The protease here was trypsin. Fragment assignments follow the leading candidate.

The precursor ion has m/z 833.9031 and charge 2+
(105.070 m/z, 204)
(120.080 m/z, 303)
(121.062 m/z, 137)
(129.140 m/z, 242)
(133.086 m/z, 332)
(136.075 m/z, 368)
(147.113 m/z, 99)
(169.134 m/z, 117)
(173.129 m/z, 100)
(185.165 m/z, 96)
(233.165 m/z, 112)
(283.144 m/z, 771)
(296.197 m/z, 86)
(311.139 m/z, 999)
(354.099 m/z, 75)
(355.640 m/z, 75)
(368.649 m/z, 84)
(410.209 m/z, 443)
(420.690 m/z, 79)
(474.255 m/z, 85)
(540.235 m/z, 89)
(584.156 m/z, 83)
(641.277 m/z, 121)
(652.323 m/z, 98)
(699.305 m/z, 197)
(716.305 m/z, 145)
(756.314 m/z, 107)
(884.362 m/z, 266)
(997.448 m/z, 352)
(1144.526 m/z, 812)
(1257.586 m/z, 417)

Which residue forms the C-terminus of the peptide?
K = lysine.

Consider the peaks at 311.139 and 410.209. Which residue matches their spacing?
The gap equals 99.070 and corresponds to valine (V), which has a residue mass of 99.068.

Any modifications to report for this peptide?
No, none.

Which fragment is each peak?
147.113 = y1 +K, 540.235 = y4 +DYD, 641.277 = y5 +T, 884.362 = y7 +EN, 997.448 = y8 +L, 1144.526 = y9 +F, 1257.586 = y10 +I, 311.139 = b2 +FY, 410.209 = b3 +V, 283.144 = a2, 120.080 = immonium F, 136.075 = immonium Y

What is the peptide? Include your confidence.
FYVIFLENTDYDK
Match confidence: 0.99

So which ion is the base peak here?
mz=311.139; ion=b2; description=the first 2 residues (FY), charge 1+

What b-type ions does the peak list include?
b2 and b3.